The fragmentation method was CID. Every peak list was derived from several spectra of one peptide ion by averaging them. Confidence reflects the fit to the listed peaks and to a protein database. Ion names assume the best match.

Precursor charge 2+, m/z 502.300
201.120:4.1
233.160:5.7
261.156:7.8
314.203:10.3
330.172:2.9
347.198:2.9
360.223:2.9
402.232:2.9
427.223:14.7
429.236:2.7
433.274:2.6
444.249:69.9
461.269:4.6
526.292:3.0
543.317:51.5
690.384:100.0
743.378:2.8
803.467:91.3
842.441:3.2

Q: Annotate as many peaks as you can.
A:
201.120 → b(2)
233.160 → int LF-CO
261.156 → int LF
314.203 → b(3)
330.172 → y(3)-NH3
347.198 → y(3)
360.223 → int LFV
402.232 → y(7)^2
427.223 → y(4)-NH3
433.274 → a(4)
444.249 → y(4)
461.269 → b(4)
526.292 → y(5)-NH3
543.317 → y(5)
690.384 → y(6)
803.467 → y(7)

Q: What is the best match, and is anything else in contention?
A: SILFVPATR
Conf.: confident

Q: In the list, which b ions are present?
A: b2, b3 and b4.

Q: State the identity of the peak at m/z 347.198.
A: The peak at m/z 347.198 is assigned to y(3), which represents the last 3 residues (ATR), charge 1+.